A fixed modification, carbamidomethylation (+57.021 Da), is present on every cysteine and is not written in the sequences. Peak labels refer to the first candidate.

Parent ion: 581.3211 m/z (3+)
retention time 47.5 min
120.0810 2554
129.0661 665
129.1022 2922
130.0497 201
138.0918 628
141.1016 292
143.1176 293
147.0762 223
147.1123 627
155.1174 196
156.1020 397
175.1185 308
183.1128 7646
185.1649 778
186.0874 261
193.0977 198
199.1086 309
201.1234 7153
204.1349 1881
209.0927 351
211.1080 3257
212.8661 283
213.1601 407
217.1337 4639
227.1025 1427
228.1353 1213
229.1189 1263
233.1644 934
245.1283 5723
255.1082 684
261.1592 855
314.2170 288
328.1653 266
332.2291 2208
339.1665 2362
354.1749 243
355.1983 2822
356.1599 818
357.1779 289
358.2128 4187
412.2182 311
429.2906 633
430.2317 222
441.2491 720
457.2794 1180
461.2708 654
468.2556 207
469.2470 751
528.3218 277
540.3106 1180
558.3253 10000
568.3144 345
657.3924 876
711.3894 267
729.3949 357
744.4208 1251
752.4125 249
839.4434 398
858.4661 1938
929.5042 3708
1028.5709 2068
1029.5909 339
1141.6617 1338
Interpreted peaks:
- 558.3253: y5
- 201.1234: a2
- 245.1283: internal-PF
- 217.1337: internal-PF-CO
- 358.2128: internal-PFL
- 929.5042: y9
- 211.1080: b2-H2O
- 129.1022: y1-H2O
- 355.1983: internal-PEK
- 120.0810: immonium F
- 339.1665: b3-H2O
- 332.2291: y3
- 1028.5709: y10
- 858.4661: y8
- 204.1349: y2
- 227.1025: internal-PE
- 1141.6617: y11
- 229.1189: b2
- 744.4208: y7
- 228.1353: internal-VQ
- 457.2794: internal-PFLV
- 540.3106: y5-H2O
- 233.1644: internal-FL-CO
- 657.3924: y6
- 261.1592: internal-FL
- 185.1649: internal-LV-CO
- 461.2708: y4
- 147.1123: y1
- 213.1601: internal-LV
- 209.0927: internal-PE-H2O
- 412.2182: internal-PEKG
- 199.1086: internal-PE-CO
- 357.1779: b3
- 314.2170: y3-H2O
- 186.0874: internal-AN
Likeliest peptide: EVQPFLVANSVPEKGK, almost certain, 99%
PTMs: none; Chemical formula: C79H128N20O24; Mass error: +0.2 ppm; Intensity explained: 80%; Bonds covered: 13 of 15; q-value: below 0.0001; Precursor neutral mass: 1740.941 Da; Order not shown by the fragments: E1-V2, P4-F5

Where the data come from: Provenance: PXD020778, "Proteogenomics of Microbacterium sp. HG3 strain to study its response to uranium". Species sampled: Microbacterium sp. Recorded for this sample: strain: HG3. Digestion protease: trypsin. These spectra were measured on Q Exactive HF.